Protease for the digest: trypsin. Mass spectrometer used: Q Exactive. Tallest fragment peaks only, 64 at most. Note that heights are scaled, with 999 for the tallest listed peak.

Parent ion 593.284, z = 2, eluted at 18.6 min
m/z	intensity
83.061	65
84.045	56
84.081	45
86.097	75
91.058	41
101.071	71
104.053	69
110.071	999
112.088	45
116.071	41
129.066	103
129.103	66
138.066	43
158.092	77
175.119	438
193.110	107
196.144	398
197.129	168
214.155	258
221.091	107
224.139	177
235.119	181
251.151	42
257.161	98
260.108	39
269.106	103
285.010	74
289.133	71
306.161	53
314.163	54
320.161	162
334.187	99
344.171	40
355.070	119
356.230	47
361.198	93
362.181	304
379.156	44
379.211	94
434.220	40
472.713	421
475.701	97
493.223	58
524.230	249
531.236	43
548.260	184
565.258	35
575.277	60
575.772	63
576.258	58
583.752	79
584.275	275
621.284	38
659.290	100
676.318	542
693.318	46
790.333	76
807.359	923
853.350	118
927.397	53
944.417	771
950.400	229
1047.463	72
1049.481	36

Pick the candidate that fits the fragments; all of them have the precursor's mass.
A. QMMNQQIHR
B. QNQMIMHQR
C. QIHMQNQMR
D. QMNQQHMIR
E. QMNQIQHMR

Pick C, QIHMQNQMR.

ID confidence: confident
Fragment assignments:
ion	m/z
immonium Q-NH3	84.045
immonium L/I	86.097
a1	101.071
immonium M	104.053
immonium H	110.071
immonium R-NH3	112.088
y1-NH3	158.092
y1	175.119
a2	214.155
b2-H2O	224.139
int(IH)	251.151
int(MQ)	260.108
int(HM)	269.106
y2-NH3	289.133
y2	306.161
b3-H2O	361.198
b3-NH3	362.181
b3	379.211
y3	434.220
y7 2+	472.713
b4-NH3	493.223
y4-NH3	531.236
y4	548.260
prec-H2O 2+	584.275
b5-NH3	621.284
y5-NH3	659.290
y5	676.318
y6-NH3	790.333
y6	807.359
y7-NH3	927.397
y7	944.417